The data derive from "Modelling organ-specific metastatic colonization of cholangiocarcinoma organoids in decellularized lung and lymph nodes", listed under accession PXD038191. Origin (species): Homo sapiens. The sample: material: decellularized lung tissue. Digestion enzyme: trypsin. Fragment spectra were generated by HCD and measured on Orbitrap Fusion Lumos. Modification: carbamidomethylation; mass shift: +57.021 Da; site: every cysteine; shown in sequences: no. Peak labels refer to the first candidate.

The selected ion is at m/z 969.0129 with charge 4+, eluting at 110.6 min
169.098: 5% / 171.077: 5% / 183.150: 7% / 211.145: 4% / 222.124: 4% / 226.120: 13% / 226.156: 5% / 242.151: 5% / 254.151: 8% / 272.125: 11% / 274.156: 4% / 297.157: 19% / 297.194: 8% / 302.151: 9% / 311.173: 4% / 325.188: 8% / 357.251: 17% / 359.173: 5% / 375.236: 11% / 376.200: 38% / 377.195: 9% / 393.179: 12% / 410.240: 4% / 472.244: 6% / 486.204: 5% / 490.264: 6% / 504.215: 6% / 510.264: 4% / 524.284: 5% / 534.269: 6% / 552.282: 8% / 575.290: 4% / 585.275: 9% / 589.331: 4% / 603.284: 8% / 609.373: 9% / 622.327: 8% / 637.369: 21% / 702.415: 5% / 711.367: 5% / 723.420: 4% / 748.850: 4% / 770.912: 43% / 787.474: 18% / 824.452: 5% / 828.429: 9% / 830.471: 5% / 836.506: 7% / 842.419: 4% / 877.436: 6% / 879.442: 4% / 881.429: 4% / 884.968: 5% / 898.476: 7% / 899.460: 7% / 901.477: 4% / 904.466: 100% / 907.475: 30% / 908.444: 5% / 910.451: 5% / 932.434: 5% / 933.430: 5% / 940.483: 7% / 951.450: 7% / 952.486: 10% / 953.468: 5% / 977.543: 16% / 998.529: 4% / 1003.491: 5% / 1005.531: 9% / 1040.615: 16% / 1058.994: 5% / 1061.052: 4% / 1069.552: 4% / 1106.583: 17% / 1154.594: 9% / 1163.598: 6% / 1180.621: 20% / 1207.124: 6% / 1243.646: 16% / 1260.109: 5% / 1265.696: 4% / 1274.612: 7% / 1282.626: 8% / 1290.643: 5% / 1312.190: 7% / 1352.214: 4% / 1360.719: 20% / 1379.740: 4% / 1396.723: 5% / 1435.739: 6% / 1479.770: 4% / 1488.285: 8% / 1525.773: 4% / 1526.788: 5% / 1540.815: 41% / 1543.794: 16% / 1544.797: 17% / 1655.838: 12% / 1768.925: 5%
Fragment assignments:
375.236 y3+
490.264 y4+
589.331 y5+
702.415 y6+
830.471 y7+
977.543 y8+
1106.583 y9+
1243.646 y10+
622.327 y10++
1540.815 y13+
770.912 y13++
1655.838 y14+
828.429 y14++
1768.925 y15+
884.968 y15++
1005.531 y17++
1163.598 y20++
1207.124 y21++
1312.190 y23++
1360.719 y24++
907.475 y24+++
1488.285 y27++
940.483 y16-NH3++
1061.052 y18-NH3++
1154.594 y20-H2O++
1352.214 y24-NH3++
1479.770 y27-NH3++
1543.794 y28-NH3++
585.275 b6-NH3+
881.429 b9-NH3+
297.157 internal PAQ
552.282 internal PAQPGT
Best match: GVNVTMPAQPGTPPLSSTQLQIDPSLHEFQLVDLSR (confidence 90%)
Chemical formula: C170H274N46O55S
Precursor mass error: +11.5 ppm
Backbone bonds with an ion: 17 of 35
Measured neutral mass: 3872.022 Da